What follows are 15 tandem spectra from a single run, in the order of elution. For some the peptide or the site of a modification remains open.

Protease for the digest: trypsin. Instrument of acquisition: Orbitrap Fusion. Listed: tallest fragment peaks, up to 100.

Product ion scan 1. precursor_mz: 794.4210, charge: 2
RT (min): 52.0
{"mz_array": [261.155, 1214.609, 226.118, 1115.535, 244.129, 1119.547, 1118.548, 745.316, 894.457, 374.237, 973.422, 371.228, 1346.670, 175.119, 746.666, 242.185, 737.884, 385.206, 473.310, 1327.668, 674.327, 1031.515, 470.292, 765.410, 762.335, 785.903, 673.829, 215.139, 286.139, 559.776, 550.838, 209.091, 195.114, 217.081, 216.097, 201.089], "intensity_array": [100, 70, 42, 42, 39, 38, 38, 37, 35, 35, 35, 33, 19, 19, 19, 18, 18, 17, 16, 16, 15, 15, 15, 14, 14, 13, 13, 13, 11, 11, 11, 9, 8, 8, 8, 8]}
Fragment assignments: b2 at 242.185; y2-17 at 244.129; y2 at 261.155; b3 at 371.228; y3 at 374.237; y4 at 473.310; y11(2+) at 673.829; y11(2+) iso1 at 674.327; y12(2+) at 737.884; p-17(2+) at 785.903; b9 at 1115.535; b10 at 1214.609; b11 at 1327.668; y11 at 1346.670
Best candidate: IKEQFNAHM(ox)VLNK
Confidence: 0.45
Next best: IKEQFNAH(ox)MVLNK (0.25)
Positional isomers that this scan does not fully resolve.

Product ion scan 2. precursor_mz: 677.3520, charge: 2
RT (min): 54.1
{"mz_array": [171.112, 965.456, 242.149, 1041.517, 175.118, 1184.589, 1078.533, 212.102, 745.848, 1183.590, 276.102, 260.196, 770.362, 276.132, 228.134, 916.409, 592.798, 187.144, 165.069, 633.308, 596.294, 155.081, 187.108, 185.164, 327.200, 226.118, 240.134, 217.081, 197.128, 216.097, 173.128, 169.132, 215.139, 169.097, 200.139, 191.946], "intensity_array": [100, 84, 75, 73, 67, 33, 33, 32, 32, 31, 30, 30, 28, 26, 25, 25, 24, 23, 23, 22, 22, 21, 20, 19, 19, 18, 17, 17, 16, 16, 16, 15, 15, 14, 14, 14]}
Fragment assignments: no assignments
Best candidate: unidentified

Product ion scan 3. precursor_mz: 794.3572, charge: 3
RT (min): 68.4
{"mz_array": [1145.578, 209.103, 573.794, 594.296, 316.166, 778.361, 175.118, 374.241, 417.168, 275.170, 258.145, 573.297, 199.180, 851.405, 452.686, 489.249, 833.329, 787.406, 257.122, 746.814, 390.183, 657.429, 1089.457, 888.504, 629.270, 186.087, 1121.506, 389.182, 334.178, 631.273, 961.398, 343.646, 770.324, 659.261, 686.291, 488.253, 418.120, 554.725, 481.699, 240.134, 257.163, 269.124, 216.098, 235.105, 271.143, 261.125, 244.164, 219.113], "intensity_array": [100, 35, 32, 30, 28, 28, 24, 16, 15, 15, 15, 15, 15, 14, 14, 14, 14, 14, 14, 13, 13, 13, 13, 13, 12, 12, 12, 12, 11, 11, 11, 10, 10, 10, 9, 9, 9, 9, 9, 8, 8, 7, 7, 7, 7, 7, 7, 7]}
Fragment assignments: internal-GQ at 186.087; b2 at 209.103; y4(2+) at 244.164; y2-18 at 257.163; y2-17 at 258.145; y2 at 275.170; y3 at 374.241; b8(2+) at 417.168; internal-PC(cam)C(cam) at 418.120; b9(2+) at 452.686; y10(2+) at 573.297; y6 at 657.429; internal-PC(cam)C(cam)AGL at 659.261; b8 at 833.329; y8 at 888.504; b10 at 961.398; b11 at 1089.457; y10 at 1145.578
Best candidate: AHSSM(diox)VGMAGQM(ox)PC(cam)C(cam)AGLLVQK
Confidence: 0.45
Next best: AHSSMVGM(diox)AGQM(ox)PC(cam)C(cam)AGLLVQK (0.40)
Positional isomers that this scan does not fully resolve.

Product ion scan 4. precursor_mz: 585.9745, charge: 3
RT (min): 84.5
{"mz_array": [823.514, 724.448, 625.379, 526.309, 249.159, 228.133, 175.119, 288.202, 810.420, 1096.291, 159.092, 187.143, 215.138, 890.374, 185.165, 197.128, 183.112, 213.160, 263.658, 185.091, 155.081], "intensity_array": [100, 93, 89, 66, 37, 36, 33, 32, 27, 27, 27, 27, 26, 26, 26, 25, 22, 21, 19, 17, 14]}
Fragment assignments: y1 at 175.119; internal-TI-28 at 187.143; internal-TI-18 at 197.128; internal-TI at 215.138; b3 at 228.133; y4(2+) at 263.658; y2 at 288.202; y4 at 526.309; y5 at 625.379; y6 at 724.448; y7 at 823.514
Best candidate: AGVM(ox)AN(deam)GDTVVVVHTIR
Confidence: 0.90
Theoretical neutral mass: 1754.8985 Da

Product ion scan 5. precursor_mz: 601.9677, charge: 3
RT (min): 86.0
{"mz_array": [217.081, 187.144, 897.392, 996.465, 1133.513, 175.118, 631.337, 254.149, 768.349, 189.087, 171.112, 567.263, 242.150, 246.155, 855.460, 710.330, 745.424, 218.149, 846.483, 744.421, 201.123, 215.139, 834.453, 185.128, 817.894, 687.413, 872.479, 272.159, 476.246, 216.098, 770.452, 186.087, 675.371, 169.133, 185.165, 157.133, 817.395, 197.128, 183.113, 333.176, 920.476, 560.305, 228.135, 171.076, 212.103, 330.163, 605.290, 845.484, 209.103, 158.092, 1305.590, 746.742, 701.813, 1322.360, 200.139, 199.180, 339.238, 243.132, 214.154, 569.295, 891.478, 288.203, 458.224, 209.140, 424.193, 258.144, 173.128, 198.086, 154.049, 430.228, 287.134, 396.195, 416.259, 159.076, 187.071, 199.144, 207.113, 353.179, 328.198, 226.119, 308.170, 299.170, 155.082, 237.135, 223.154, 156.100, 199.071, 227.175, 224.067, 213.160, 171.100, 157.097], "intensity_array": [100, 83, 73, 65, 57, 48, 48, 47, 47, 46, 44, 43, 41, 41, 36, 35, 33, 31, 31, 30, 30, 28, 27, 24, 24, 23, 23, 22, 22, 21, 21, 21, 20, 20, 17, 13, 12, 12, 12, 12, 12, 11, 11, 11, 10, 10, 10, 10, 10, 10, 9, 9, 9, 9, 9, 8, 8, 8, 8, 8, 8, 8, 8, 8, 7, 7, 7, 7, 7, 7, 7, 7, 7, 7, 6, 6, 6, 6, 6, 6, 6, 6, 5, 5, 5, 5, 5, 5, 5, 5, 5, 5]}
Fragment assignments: no assignments
Best candidate: no reliable match

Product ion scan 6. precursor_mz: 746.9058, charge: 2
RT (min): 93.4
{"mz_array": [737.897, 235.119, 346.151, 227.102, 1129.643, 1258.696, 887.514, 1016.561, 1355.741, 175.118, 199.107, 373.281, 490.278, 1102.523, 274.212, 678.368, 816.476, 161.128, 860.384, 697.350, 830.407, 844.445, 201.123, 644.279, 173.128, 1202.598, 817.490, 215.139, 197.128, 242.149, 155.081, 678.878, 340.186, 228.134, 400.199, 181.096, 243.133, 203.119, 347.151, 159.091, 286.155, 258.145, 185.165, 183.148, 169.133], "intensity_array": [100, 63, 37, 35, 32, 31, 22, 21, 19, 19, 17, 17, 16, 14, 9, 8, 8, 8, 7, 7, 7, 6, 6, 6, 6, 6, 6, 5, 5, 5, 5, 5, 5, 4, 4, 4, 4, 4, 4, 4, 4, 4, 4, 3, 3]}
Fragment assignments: no assignments
Best candidate: unidentified

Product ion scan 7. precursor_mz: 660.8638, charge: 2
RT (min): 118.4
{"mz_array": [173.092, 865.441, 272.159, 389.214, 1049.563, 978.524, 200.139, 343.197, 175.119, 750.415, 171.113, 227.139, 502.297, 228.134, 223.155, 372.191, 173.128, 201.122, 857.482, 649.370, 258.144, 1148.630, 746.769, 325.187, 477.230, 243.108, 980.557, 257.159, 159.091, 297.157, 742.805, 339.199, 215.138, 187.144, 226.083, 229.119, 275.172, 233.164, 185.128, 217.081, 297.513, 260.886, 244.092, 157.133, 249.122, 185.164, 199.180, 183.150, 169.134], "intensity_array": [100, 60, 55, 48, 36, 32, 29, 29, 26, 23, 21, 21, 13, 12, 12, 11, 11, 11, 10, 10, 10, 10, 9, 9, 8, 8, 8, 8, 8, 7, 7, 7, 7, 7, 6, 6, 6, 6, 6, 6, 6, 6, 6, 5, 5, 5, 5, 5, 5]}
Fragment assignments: internal-AI-28 at 157.133; internal-AV at 171.113; b2 at 173.092; internal-AI at 185.128; internal-IN-28 at 200.139; internal-ID-28 at 201.122; internal-DT at 217.081; internal-IN at 228.134; internal-ID at 229.119; internal-NQ at 243.108; internal-TF at 249.122; y2-18 at 257.159; y2-17 at 258.144; b3 at 272.159; y2 at 275.172; b4-18 at 325.187; b4 at 343.197; y3-17 at 372.191; y3 at 389.214; internal-IDTF at 477.230; y4 at 502.297; y5 at 649.370; y6 at 750.415; y7 at 865.441; y8 at 978.524; y9 at 1049.563; y10 at 1148.630
Best candidate: TAVAIDTFINQK
Confidence: 0.75

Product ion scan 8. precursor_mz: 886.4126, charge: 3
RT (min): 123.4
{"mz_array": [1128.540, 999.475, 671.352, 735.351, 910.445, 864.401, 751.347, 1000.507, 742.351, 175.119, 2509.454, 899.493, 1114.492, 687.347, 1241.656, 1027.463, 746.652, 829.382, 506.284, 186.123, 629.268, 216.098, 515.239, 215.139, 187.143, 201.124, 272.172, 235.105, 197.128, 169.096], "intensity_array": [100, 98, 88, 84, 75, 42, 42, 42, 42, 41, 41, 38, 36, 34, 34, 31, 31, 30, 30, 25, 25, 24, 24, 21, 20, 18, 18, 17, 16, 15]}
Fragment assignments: b2 at 235.105; b5 at 629.268; b6 at 742.351; y7 at 751.347; b7 at 829.382; b8-18 at 910.445; b9 at 999.475; y9 at 1027.463; b10 at 1128.540
Best candidate: AYHEQLSVAEITN(deam)ATFEPASMMSK as its M+1 isotope
Confidence: 0.75
Next best: AYHEQLSVAEITNATFEPASMMSK as its M+2 isotope (0.10)
Either deamidation, or the instrument picked a heavier isotope.

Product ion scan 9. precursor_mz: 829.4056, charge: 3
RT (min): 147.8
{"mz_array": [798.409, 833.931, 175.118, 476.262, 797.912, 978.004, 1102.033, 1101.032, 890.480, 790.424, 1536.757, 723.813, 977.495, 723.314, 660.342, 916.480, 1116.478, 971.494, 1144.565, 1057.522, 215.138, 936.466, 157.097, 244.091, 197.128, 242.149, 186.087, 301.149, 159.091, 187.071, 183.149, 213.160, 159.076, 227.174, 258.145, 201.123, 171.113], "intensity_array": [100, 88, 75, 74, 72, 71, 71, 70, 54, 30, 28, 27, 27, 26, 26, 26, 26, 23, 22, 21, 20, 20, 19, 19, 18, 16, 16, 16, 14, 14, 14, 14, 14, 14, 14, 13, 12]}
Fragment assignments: b2 at 157.097; y1 at 175.118; internal-LS at 201.123; internal-IV at 213.160; a3 at 258.145; y4 at 476.262; y11(2+) at 660.342; y13(2+) at 790.424; y14(2+) at 833.931; y15(2+) at 890.480; y8 at 936.466; y16(2+) at 977.495; y17(2+) at 1057.522; y18(2+) at 1101.032
Best candidate: GVESC(cam)C(pam)LSFIVQRPAYEPGFR
Confidence: 0.90
Theoretical neutral mass: 2485.1882 Da

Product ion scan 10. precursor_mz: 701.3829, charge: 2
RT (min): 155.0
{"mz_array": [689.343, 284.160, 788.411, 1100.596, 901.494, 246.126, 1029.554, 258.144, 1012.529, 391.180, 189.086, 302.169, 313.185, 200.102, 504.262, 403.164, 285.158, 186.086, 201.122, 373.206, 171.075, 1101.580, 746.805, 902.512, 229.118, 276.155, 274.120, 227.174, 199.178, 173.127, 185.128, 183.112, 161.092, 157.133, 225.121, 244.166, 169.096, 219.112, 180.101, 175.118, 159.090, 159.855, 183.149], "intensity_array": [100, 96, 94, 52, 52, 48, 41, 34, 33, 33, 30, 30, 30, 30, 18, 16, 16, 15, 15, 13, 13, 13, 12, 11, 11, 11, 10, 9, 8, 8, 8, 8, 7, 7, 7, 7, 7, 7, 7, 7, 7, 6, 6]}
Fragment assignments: no assignments
Best candidate: unknown

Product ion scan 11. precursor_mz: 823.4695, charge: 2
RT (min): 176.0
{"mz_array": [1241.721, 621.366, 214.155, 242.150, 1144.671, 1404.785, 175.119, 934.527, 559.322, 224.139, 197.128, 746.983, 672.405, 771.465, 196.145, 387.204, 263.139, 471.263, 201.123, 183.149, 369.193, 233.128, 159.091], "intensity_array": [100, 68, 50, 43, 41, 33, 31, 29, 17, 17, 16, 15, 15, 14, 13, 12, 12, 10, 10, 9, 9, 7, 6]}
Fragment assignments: y1 at 175.119; internal-SL at 201.123; a2 at 214.155; b2-18 at 224.139; b2 at 242.150; internal-YV at 263.139; b3-18 at 387.204; internal-IYPP at 471.263; y5 at 559.322; y11(2+) at 621.366; y6 at 672.405; y7 at 771.465; y8 at 934.527; y10 at 1144.671; y11 at 1241.721; y12 at 1404.785
Best candidate: QIYPPIYVLPSLSR
Confidence: 0.75

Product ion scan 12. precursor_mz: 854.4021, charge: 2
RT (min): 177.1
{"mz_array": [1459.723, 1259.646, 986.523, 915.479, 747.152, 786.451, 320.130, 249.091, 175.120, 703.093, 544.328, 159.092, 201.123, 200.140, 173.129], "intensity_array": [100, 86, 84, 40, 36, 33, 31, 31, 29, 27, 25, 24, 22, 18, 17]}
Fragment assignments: y1 at 175.120; b2 at 249.091; b3 at 320.130; y7 at 786.451; y9 at 986.523; y11 at 1259.646; y13 at 1459.723
Best candidate: TM(ox)AEC(cam)LAEE(me)LVNAAR
Confidence: 0.55

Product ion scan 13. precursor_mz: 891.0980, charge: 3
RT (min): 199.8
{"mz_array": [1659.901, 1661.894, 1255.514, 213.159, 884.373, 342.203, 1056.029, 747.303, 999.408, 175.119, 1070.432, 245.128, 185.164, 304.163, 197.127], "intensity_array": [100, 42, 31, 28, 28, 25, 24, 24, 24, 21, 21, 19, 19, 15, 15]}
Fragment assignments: y1 at 175.119; a2 at 185.164; b2 at 213.159; internal-PF at 245.128; y2 at 304.163; b3 at 342.203; y6 at 884.373; y7 at 999.408; y8 at 1070.432; y11 at 1255.514
Best candidate: VIEINPFLLGTM(ox)AGGAADC(cam)SFWER as its M+1 isotope
Confidence: 0.75
Next best: VIEINP(ox)FLLGTMAGGAADC(cam)SFWER as its M+1 isotope (0.10)
Positional isomers that this scan does not fully resolve.

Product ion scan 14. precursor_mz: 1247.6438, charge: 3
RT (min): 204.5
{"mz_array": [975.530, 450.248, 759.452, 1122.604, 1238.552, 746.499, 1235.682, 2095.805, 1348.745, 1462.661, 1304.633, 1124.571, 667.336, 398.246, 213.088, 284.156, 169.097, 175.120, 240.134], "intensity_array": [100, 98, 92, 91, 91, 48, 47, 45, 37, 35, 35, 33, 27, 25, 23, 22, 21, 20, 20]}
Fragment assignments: internal-PA at 169.097; y1 at 175.120; internal-DP at 213.088; internal-PAA at 240.134; y3 at 450.248; b8 at 667.336; y6 at 759.452; y8 at 975.530; y9 at 1122.604; y10 at 1235.682
Best candidate: VDPAAAAALAAGDGPSVPDAM(ox)SPTQLLLFSEPLVFQR as its M+2 isotope
Confidence: 0.45
Next best: VDPAAAAALAAGDGPSVPDAMSP(ox)TQLLLFSEPLVFQR as its M+2 isotope (0.05); VDPAAAAALAAGDGP(ox)SVPDAMSPTQLLLFSEPLVFQR as its M+2 isotope (0.05); VDPAAAAALAAGDGPSVP(ox)DAMSPTQLLLFSEPLVFQR as its M+2 isotope (0.05)
Positional isomers that this scan does not fully resolve.

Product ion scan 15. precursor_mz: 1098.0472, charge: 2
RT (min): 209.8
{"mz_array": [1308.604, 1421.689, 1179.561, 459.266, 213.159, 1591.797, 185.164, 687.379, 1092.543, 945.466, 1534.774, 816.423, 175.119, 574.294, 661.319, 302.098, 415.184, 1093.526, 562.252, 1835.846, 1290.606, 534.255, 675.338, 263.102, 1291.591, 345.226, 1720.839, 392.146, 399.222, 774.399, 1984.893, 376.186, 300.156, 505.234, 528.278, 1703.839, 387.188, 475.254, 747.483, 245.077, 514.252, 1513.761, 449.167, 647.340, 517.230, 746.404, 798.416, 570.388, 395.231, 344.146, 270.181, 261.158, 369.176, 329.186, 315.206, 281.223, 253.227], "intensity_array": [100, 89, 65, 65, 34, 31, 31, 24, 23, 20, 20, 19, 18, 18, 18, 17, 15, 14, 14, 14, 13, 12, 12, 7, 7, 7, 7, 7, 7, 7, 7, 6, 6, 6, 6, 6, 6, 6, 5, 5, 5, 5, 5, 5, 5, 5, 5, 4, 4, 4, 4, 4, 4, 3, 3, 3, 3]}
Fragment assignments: y1 at 175.119; a2 at 185.164; b2 at 213.159; internal-DE at 245.077; internal-LF at 261.158; internal-FD at 263.102; internal-EGL at 300.156; internal-DEG at 302.098; y3 at 345.226; internal-LFD at 376.186; internal-FDE at 392.146; internal-DEGL at 415.184; internal-FDEG at 449.167; y4 at 459.266; b4 at 475.254; y5 at 574.294; b6 at 661.319; y6 at 687.379; a7 at 746.404; b7 at 774.399; y7-18 at 798.416; y7 at 816.423; y8 at 945.466; y9 at 1092.543; y10 at 1179.561; y11-18 at 1290.606; y11-17 at 1291.591; y11 at 1308.604; y12 at 1421.689; y13 at 1534.774; y14 at 1591.797; y15 at 1720.839; y16 at 1835.846
Best candidate: VLFDEGLIESFEELDNGLR
Confidence: 0.75